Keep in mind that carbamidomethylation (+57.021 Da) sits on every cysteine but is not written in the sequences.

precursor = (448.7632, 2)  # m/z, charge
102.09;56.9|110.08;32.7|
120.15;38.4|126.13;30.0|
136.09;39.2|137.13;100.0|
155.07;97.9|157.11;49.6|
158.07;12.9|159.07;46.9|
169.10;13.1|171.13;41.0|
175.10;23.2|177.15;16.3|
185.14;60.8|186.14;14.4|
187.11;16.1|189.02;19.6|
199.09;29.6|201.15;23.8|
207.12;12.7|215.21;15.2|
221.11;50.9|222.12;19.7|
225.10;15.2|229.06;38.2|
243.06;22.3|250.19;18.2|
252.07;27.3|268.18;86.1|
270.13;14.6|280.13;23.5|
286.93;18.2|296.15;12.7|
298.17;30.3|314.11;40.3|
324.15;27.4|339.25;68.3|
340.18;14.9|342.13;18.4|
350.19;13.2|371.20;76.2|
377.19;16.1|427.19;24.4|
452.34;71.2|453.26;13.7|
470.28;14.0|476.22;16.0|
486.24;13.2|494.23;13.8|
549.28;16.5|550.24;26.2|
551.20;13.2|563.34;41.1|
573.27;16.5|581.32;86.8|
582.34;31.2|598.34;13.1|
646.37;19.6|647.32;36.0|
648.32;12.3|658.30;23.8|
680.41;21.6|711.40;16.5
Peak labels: {"155.07": "y1", "268.18": "y2", "339.25": "y3", "452.34": "y4", "581.32": "y5", "680.41": "y6", "137.13": "y1-H2O", "250.19": "y2-H2O", "199.09": "b2-H2O", "298.17": "b3-H2O", "427.19": "b4-H2O", "102.09": "a1", "189.02": "a2", "453.26": "y4 isotope", "582.34": "y5 isotope"}
First choice: ESVELALK(+8.01)
P(correct): 0.99
Modifications: a heavy SILAC label on K8
Intensity explained: 38%
Bonds covered: 6 of 7
Protein's organism: Homo sapiens
Order not shown by the fragments: E1-S2

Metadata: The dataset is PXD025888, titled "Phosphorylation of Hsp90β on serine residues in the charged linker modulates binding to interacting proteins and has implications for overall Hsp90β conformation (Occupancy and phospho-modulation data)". The sample was obtained from Homo sapiens. Instrument of acquisition: Orbitrap Fusion. Fragment masses are of low resolution, good to about 0.5 m/z.